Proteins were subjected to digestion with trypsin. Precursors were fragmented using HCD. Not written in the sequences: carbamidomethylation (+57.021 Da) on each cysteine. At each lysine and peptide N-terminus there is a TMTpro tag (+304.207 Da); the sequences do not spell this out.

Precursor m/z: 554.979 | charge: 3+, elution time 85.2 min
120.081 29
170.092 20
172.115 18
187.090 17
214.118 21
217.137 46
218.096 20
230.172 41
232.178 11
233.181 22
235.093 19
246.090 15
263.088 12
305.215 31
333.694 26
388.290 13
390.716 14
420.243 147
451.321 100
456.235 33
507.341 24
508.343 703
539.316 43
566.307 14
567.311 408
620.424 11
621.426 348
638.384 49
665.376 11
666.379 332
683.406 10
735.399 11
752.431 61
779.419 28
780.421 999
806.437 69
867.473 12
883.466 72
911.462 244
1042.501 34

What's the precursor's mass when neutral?
Taking the proton mass 1.00728 off the m/z and then multiplying by 3 gives 1661.915 Da.

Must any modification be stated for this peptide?
No, nothing to report.

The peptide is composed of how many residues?
A total of 9 residues.

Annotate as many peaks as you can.
451.321 is y1; 508.343 is y2; 621.426 is y3; 420.243 is b1; 567.311 is b2; 666.379 is b3; 780.421 is b4; 911.462 is b5; 1042.501 is b6; 539.316 is a2; 638.384 is a3; 752.431 is a4; 883.466 is a5; 214.118 is VN internal; 218.096 is NM-CO internal; 235.093 is MM-CO internal; 246.090 is NM internal; 263.088 is MM internal; 120.081 is Imm-F; 305.215 is cleaved tag

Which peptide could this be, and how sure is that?
DFVNMMLGK
Est. probability: 99%